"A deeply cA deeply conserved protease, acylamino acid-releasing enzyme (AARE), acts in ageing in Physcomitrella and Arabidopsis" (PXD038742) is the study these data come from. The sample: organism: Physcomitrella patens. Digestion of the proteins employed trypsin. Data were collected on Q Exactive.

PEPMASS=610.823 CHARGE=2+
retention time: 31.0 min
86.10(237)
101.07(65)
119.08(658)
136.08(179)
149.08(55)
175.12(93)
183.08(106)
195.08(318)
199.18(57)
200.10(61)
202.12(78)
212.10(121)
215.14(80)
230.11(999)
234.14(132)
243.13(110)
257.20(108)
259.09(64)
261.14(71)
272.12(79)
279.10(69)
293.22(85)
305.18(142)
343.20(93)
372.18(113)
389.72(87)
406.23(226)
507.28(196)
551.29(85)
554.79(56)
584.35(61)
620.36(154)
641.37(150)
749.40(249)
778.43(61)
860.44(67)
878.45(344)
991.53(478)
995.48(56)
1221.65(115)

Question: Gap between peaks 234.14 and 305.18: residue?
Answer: The gap equals 71.04 and corresponds to alanine (A), which has a residue mass of 71.04.

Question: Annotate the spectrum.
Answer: y2 (234.14); y3 (305.18); y4 (406.23); y5 (507.28); y6 (620.36); y7 (749.40); y8 (878.45); y9 (991.53); b2 (230.11); b3 (343.20); y8-H2O (860.44); y10-H2O 2+ (551.29); b2-H2O (212.10); a2 (202.12); internal LT (215.14); internal IE (243.13); internal EE (259.09); internal IEE (372.18); imm. L/I (86.10); imm. Q (101.07)

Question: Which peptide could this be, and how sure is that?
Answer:
1. TQIEELTTASK: confident, 99%